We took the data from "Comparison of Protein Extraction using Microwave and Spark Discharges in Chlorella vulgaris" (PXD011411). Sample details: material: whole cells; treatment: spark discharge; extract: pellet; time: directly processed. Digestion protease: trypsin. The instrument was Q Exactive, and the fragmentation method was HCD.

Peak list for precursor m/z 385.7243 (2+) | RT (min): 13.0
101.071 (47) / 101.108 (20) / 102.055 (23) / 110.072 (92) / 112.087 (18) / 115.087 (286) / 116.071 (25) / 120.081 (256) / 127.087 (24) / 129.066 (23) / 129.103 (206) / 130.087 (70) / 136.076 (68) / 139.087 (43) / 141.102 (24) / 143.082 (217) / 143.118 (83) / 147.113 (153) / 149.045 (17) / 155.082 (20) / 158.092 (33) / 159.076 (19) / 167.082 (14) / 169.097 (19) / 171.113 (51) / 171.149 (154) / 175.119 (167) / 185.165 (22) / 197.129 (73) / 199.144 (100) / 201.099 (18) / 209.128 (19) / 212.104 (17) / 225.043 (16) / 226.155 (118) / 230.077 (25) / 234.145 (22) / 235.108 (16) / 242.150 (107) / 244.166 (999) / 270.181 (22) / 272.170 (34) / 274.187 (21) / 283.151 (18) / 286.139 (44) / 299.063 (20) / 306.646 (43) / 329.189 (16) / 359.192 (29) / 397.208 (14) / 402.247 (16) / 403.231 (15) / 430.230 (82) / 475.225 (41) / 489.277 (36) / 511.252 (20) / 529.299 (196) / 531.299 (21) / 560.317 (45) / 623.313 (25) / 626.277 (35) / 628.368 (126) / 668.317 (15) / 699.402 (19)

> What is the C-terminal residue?
Lysine (K)

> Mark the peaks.
y2 244.17, a2 115.09, b2 143.08, y1-H2O 129.10, y5 529.30, internal VV-CO 171.15, y1 147.11, y6 628.37, y2-H2O 226.16, b3 242.15, internal VV 199.14, internal AV-CO 143.12, y4 430.23, y1-NH3 130.09, internal AV 171.11, internal VAD 286.14, y3 359.19, internal AVV 270.18, immonium K 101.11, y7 699.40

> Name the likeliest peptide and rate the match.
AAVVADPK (high)

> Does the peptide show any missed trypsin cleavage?
The peptide contains none.

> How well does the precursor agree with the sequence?
Calc. m/z 385.7240, error +0.8 ppm.